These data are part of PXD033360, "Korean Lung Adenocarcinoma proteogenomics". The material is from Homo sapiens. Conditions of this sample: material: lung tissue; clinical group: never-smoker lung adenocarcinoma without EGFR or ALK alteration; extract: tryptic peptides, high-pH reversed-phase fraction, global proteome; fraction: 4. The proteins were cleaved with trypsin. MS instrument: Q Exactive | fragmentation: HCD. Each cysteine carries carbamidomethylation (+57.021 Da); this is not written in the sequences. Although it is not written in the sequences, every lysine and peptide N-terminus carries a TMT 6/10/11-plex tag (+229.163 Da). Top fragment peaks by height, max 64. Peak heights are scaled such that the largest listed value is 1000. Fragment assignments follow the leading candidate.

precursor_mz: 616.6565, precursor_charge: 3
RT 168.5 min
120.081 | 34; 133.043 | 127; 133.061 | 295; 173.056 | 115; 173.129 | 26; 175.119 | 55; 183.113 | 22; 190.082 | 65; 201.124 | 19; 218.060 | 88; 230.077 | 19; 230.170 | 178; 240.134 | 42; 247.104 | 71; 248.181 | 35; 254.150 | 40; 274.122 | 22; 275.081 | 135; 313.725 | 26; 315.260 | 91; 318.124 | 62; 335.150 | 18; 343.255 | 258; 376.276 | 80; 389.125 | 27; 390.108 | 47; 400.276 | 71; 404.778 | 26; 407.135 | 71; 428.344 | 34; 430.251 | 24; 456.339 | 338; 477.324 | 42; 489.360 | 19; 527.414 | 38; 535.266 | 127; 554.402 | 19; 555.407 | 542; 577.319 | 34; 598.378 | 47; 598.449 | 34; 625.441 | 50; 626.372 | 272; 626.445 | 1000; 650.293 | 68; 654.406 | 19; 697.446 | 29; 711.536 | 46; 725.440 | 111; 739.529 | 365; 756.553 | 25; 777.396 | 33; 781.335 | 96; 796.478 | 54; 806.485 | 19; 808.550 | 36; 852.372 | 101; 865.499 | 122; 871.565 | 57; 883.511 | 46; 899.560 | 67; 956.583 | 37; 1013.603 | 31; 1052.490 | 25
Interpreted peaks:
175.119  y1 +R
335.150  y2 +C
535.266  y4 +SL
650.293  y5 +D
781.335  y6 +M
852.372  y7 +A
1052.490  y9 +SL
343.255  b1 +L
400.276  b2 +G
626.372  b4 +PE
725.440  b5 +V
796.478  b6 +A
883.511  b7 +S
318.124  y2-NH3
865.499  b7-H2O
315.260  a1
598.378  a4
697.446  a5
133.043  immonium C(cam)
230.170  whole tag
Rank 1: LGPEVASLAMDSLCR
How sure: 99%
Mods: only the fixed ones | Molecular formula: C75[13C]4H135N20[15N]O25S2 | Calculated mass: 1846.9484 Da | Precursor mass error: -0.4 ppm | Share of listed intensity explained: 32% | Cleavages seen: 12 of 14 | From protein: Protoporphyrinogen oxidase (PPOX, P50336) | Residues: 154-168 | Taxon: Homo sapiens | Residues whose order the peaks leave open: P3-E4, S12-L13